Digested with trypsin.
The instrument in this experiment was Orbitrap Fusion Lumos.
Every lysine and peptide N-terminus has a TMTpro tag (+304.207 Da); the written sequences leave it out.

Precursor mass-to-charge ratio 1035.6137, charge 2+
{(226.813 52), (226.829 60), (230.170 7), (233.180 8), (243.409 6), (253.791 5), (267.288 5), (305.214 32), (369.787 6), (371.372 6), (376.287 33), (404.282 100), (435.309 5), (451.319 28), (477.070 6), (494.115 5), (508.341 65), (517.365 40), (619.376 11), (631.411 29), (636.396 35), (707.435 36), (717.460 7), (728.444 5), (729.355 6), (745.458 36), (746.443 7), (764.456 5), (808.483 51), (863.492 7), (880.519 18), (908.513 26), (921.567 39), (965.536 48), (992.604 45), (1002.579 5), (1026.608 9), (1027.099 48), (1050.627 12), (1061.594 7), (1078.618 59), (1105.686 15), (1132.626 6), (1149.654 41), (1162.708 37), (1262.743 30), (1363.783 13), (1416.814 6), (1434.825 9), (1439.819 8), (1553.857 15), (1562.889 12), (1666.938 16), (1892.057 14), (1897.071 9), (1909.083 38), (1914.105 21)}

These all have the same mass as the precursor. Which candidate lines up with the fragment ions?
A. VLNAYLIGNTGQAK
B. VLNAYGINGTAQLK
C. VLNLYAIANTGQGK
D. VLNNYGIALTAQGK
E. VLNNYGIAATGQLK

Answer: D
Counting the matched b and y ions gives 11 for A, 9 for B, 13 for C, 24 for D and 16 for E.

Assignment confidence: very strong, 99%
Peak assignments: {"305.214": "whole tag", "376.287": "a1", "404.282": "b1", "451.319": "y1", "508.341": "y2", "517.365": "b2", "619.376": "y3-NH3", "631.411": "b3", "636.396": "y3", "707.435": "y4", "717.460": "a4", "745.458": "b4", "808.483": "y5", "880.519": "a5", "908.513": "b5", "921.567": "y6", "965.536": "b6", "992.604": "y7", "1026.608": "precursor-H2O^2", "1027.099": "precursor-NH3^2", "1050.627": "a7", "1061.594": "b7-NH3", "1078.618": "b7", "1105.686": "y8", "1132.626": "b8-NH3", "1149.654": "b8", "1162.708": "y9", "1262.743": "b9", "1363.783": "b10", "1416.814": "b11-H2O", "1434.825": "b11", "1439.819": "y11", "1553.857": "y12", "1562.889": "b12", "1666.938": "y13"}